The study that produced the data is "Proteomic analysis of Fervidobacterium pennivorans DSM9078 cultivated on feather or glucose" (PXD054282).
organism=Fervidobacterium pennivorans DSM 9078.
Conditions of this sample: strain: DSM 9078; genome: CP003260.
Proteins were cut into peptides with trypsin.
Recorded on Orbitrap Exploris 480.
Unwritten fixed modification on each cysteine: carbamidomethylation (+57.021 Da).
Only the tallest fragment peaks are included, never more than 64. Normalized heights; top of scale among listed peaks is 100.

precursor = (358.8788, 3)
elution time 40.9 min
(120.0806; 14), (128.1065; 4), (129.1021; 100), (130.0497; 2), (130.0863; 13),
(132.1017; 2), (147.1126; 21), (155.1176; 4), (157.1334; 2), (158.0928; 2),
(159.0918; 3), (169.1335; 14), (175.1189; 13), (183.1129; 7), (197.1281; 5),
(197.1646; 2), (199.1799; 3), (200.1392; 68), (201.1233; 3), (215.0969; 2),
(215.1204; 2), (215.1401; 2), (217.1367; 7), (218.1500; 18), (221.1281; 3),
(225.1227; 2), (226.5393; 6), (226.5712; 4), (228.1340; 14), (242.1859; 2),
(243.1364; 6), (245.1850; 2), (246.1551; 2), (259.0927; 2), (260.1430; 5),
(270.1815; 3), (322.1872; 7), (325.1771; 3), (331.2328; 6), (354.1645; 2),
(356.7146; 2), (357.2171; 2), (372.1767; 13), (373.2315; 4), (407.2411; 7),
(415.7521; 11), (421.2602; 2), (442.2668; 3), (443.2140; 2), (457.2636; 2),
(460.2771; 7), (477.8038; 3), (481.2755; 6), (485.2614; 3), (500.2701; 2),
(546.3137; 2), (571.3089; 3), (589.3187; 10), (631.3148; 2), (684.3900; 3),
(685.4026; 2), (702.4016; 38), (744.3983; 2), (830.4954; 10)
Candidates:
* LMKLEEIAK (almost certain)
Monoisotopic mass: 1073.6155 Da
Precursor mass error: -0.8 ppm
Intensity explained: 69%
Residues whose order the peaks leave open: none
Assignments: y1-H2O (129.1021), y2-H2O (200.1392), y6 (702.4016), y1 (147.1126), y2 (218.1500), y1-NH3 (130.0863), internal LEE (372.1767), y7(2+) (415.7521), y5 (589.3187), y7 (830.4954), y4 (460.2771), y7-NH3(2+) (407.2411), a2 (217.1367), y8(2+) (481.2755), y3 (331.2328), b3 (373.2315), y6-H2O (684.3900), internal LEEI (485.2614), y5-H2O (571.3089), y4-H2O (442.2668), y2-NH3 (201.1233), internal EEIA (443.2140), internal KLEE (500.2701), b6 (744.3983), internal LEE-H2O (354.1645)